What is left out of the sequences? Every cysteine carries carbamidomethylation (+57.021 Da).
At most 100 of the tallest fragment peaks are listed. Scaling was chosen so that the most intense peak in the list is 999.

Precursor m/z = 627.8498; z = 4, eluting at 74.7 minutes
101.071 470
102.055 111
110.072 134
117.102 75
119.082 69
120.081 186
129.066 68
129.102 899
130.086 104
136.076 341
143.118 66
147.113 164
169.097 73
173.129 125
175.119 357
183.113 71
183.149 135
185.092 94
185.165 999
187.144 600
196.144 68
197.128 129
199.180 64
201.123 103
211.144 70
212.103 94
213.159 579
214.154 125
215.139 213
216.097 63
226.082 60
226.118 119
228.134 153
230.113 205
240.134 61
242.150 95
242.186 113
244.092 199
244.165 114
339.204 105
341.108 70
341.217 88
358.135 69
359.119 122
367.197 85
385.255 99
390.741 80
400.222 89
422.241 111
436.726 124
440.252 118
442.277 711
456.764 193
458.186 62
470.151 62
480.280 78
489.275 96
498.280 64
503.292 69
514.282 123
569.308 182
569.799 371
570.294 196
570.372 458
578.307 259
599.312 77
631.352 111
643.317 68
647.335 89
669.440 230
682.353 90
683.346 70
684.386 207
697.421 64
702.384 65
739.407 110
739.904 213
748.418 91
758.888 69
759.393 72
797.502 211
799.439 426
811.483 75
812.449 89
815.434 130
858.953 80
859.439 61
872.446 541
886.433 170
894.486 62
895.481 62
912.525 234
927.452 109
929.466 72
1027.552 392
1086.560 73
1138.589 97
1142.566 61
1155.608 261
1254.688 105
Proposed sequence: VLLKQDNTTQLVQDDQVKGPLR
Confidence: 0.99
Modified residues: none; Formula: C108H186N32O36; Precursor mass error: -0.3 ppm; Cleavages seen: 15 of 21; Protein match: AT-rich interactive domain-containing protein 4A (ARID4A, P29374); Order not shown by the fragments: V1-L2, L3-D6, P20-L21
Ion assignments:
- y1, 175.12
- y3, 385.26
- y4, 442.28
- y5, 570.37
- y6, 669.44
- y7, 797.50
- y9, 1027.55
- y9(2+), 514.28
- y10, 1155.61
- y10(2+), 578.31
- y12(2+), 684.39
- y13(2+), 748.42
- b2, 213.16
- b6, 697.42
- b7, 811.48
- b8, 912.53
- b8(2+), 456.76
- b11, 1254.69
- y7-NH3(2+), 390.74
- y10-NH3, 1138.59
- y10-H2O(2+), 569.31
- y10-NH3(2+), 569.80
- y13-H2O(2+), 739.41
- y13-NH3(2+), 739.90
- b8-NH3, 895.48
- b9-H2O(2+), 498.28
- a2, 185.17
- internal PL-CO, 183.15
- internal PL, 211.14
- internal TQ-H2O, 212.10
- internal QL-CO, 214.15
- internal NT, 216.10
- internal VQ, 228.13
- internal TQ, 230.11
- internal QL, 242.15
- internal LK, 242.19
- internal QD, 244.09
- internal QLV, 341.22
- internal QDN, 358.14
- internal QDD, 359.12
- internal VQDD, 458.19
- immonium Q, 101.07

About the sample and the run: The sample was taken from Homo sapiens. Sample conditions: material: peripheral blood mononuclear cells; treatment: inflammatory stimulation plus dexamethasone; extract: nuclear proteins; method: Q Exactive LC-MS/MS. Proteolysis: trypsin. The spectra were recorded with HCD fragmentation.